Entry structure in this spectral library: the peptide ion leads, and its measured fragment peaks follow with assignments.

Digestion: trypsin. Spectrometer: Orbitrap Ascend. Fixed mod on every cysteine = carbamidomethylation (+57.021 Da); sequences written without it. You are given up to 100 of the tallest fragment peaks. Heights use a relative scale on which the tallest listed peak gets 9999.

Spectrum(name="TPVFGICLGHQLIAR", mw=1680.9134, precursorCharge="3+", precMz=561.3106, peaks={110.071: (788, "imm H"), 118.032: 349, 120.081: (2337, "imm F"), 129.102: 1017, 130.086: 664, 133.043: (534, "imm C(cam)"), 136.076: 1027, 143.118: 652, 143.477: 1776, 147.113: 398, 155.082: 300, 157.097: 644, 169.134: (2849, "PV-28 internal"), 171.113: (2303, "a2"), 175.109: 433, 175.118: (1875, "y1"), 197.128: (1193, "PV internal"), 199.108: (1736, "b2"), 199.180: 350, 215.139: 376, 219.149: 1221, 221.128: 414, 230.096: 474, 233.165: 298, 236.629: 290, 239.175: 547, 240.135: 471, 246.156: (538, "y2"), 258.090: 871, 260.197: 352, 280.166: (416, "b3-18"), 298.176: (1494, "b3"), 331.143: (403, "GIC internal"), 341.217: 353, 359.239: (438, "y3"), 369.226: (562, "y6(2+)"), 377.178: 1031, 397.737: (385, "y7(2+)"), 398.768: 330, 401.214: 372, 417.219: 462, 417.251: (410, "a4"), 445.245: (601, "b4"), 454.278: (536, "y8(2+)"), 469.175: 414, 472.252: 803, 472.323: (704, "y4"), 476.764: 552, 478.212: (299, "FGIC internal"), 490.263: 873, 525.297: 306, 526.880: 355, 527.629: (3271, "y14(3+)"), 532.249: 654, 534.292: (1532, "y9(2+)"), 536.036: 459, 540.353: 307, 540.841: 280, 541.778: (299, "b10(2+)"), 542.903: 708, 555.310: (972, "p-18(3+)"), 555.643: (1094, "p-18(3+) M+1"), 556.295: 453, 587.353: 285, 590.835: (866, "y10(2+)"), 600.281: 345, 600.383: (1399, "y5"), 603.285: 1780, 619.346: (5483, "y11(2+)"), 630.359: 304, 643.333: 392, 653.329: 409, 676.582: 431, 683.872: 289, 684.371: (410, "y12-17(2+)"), 692.879: (9999, "y12(2+)"), 692.956: 406, 695.882: 301, 696.379: 377, 699.372: 409, 714.454: 276, 737.443: (1042, "y6"), 742.413: (4475, "y13(2+)"), 749.456: 539, 750.458: 1345, 756.891: 289, 757.384: 749, 768.349: 974, 790.945: (552, "y14(2+)"), 791.440: (637, "y14(2+) M+1"), 794.463: (2458, "y7"), 813.925: 307, 842.417: 314, 862.542: 369, 863.545: 1157, 870.446: (344, "b8-18"), 887.427: 478, 907.547: (1269, "y8"), 1067.578: (1691, "y9"), 1237.676: (570, "y11")})
Match confidence: almost certain